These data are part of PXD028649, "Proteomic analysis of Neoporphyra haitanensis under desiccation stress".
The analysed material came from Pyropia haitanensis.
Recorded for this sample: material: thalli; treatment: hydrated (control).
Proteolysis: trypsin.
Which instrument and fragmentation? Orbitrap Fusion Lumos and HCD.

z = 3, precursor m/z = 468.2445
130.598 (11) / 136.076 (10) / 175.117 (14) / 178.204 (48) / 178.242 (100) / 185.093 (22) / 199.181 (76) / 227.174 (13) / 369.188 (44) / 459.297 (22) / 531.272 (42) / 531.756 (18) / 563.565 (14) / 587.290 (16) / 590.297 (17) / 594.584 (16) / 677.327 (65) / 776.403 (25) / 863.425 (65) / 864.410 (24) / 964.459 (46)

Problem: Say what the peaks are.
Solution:
175.12,y1+ +R
590.30,y4+ +HMF
677.33,y5+ +S
776.40,y6+ +V
863.43,y7+ +S
964.46,y8+ +T
531.27,y9++ +P
227.17,b2+ +LI
199.18,a2+

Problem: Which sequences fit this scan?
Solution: LIDPTSVSHMFR, 0.99

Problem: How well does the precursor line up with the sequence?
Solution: m/z calculated: 468.2431. Resulting error: +3.0 ppm.